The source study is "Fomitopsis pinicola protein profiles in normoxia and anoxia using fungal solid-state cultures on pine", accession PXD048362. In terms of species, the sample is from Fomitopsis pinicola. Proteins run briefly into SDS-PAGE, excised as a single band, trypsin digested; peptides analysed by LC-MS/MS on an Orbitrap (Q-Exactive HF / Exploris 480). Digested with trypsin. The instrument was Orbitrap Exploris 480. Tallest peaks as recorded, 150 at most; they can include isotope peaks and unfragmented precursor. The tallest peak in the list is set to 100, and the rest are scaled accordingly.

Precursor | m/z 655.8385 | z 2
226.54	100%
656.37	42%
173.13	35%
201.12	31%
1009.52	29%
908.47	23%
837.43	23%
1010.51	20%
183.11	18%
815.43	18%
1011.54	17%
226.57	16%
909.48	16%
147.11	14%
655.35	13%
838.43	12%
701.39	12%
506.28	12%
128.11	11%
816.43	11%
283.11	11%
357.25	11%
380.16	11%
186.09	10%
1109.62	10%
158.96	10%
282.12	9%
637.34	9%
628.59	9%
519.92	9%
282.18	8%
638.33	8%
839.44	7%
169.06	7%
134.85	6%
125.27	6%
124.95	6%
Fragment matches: y1 +K (147.11), y3 +PL (357.25), y7 (701.39), y8 +N (815.43), y10 +PV (1011.54), y10(2+) (506.28), b2 +QG (186.09), b2-NH3 (169.06), b3-H2O (282.12), b3-NH3 (283.11), b4-NH3 (380.16), y8 iso1 (816.43)
Candidates:
* QGNPVNGASEPLK | confident, 99%
Share of listed intensity explained: 23% | Backbone bonds with an ion: 6 of 12 | Observed mass: 1309.662 Da | Stretches of unproven order: Q1-G2, P4-V5, G7-E10, P11-L12